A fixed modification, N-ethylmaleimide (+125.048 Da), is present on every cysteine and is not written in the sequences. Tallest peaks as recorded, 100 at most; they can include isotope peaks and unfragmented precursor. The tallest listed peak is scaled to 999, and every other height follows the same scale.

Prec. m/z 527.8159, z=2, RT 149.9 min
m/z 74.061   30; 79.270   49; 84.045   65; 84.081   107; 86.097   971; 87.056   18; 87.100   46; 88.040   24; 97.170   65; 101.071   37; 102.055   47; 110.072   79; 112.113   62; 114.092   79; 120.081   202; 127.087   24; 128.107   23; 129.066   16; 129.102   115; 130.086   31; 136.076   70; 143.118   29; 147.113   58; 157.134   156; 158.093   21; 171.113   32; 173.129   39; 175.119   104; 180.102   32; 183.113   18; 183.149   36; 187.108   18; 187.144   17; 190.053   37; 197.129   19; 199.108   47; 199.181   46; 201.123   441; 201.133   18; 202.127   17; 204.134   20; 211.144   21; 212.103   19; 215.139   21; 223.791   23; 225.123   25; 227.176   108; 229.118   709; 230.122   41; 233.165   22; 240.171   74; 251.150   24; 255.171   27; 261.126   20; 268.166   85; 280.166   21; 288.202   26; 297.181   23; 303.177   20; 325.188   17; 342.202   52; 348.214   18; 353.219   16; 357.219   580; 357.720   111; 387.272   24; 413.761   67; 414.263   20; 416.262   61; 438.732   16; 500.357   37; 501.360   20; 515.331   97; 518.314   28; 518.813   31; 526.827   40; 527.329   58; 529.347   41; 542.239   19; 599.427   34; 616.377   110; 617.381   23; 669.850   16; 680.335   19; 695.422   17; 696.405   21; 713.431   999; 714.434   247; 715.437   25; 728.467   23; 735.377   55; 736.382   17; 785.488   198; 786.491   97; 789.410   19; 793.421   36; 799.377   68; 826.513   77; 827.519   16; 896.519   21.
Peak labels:
  175.119 y1
  303.177 y2
  416.262 y3
  515.331 y4
  616.377 y5
  713.431 y6
  357.219 y6++
  826.513 y7
  413.761 y7++
  229.118 b2
  342.202 b3
  158.093 y1-NH3
  695.422 y6-H2O
  696.405 y6-NH3
  348.214 y6-H2O++
  88.040 a1
  201.123 a2
  518.813 precursor-H2O++
  171.113 PT-CO internal
  183.149 LP-CO internal
  199.108 PT internal
  199.181 LL-CO internal
  211.144 LP internal
  227.176 LL internal
  74.061 T immonium
  84.045 Q-NH3 immonium
  86.097 L/I immonium
  101.071 Q immonium
  87.100 L/I immonium iso1
  202.127 a2 iso1
  230.122 b2 iso1
  357.720 y6++ iso1
  414.263 y7++ iso1
  617.381 y5 iso1
  714.434 y6 iso1
  715.437 y6 iso2
  827.519 y7 iso1
Putative peptide: DLLPTVLQR
P(correct): 99%
Modifications: none
Chemical formula: C47H83N13O14
Calculated mass: 1053.6182 Da
Error: -0.9 ppm
Bond coverage: 7 of 8
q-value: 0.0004
Neutral mass: 1053.617 Da
Residues whose order the peaks leave open: D1-L2

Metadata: Sample from Drosophila melanogaster. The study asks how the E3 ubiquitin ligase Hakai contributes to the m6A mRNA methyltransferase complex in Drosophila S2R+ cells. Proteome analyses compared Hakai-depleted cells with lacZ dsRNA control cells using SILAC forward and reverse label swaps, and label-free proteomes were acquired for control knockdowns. Conditions of this sample: strain: S2R+; material: cells; genotype: control knockdown (lacZ dsRNA). Proteins were cut into peptides with trypsin. Mass spectrometer Q Exactive Plus, fragmentation HCD.